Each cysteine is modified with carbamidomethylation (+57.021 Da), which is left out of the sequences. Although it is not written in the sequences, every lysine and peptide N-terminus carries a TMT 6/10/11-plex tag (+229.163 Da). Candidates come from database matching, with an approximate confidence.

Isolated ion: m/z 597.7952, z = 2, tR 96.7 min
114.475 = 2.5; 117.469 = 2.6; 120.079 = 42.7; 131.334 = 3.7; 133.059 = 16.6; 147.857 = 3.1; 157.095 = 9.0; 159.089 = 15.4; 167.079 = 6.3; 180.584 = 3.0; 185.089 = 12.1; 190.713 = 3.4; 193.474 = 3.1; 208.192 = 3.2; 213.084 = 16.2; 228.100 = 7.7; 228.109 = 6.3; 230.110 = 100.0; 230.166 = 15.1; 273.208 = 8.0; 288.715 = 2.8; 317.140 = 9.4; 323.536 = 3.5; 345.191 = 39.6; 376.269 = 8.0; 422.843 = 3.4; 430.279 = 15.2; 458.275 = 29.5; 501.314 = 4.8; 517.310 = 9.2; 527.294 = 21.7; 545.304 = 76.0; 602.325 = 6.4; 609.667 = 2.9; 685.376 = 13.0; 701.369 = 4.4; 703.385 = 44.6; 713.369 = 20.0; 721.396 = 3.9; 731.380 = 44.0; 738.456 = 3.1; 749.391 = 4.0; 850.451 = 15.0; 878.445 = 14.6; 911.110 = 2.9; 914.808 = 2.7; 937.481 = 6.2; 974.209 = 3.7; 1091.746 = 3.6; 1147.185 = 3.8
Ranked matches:
* DISWFSPN, very strong
PTMs: only the fixed ones
Formula: C53[13C]4H80N11[15N]O16
Bond coverage: 7 of 7
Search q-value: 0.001
Source protein: Neural cell adhesion molecule 1 (Ncam1, P13595)
Residues: 51-58
Taxon: Mus musculus
Specificity: one end was not made by the enzyme
Stretches of unproven order: none
Labelled peaks: 120.08 = imm F, 133.06 = y1+, 157.10 = internal SP-CO, 159.09 = imm W, 167.08 = internal SP-H2O, 185.09 = internal SP, 213.08 = y2-NH3+, 230.11 = y2+, 230.17 = cleaved tag, 317.14 = y3+, 345.19 = b1+, 430.28 = a2+, 458.28 = b2+, 517.31 = a3+, 527.29 = b3-H2O+, 545.30 = b3+, 703.39 = a4+, 713.37 = b4-H2O+, 731.38 = b4+, 850.45 = a5+, 878.45 = b5+

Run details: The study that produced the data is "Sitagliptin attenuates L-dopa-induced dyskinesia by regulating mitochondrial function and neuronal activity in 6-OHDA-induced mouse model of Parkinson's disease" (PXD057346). The sample was obtained from Mus musculus. The study tests whether sitagliptin, an antidiabetic drug, reduces L-dopa-induced dyskinesia in a mouse model of Parkinson's disease made by unilateral 6-OHDA lesion. Lesioned mice received L-dopa with vehicle or with sitagliptin for 11 days, and striatal proteomes were compared by TMT 11-plex labelling with high-pH fractionation. Experimental condition: run type: fraction series; material: striatum; mixed conditions: vehicle + L-dopa and sitagliptin + L-dopa; fraction: fraction 03. The proteins had been digested by trypsin. Tandem mass spectra were obtained on Orbitrap Exploris 240 by means of HCD fragmentation.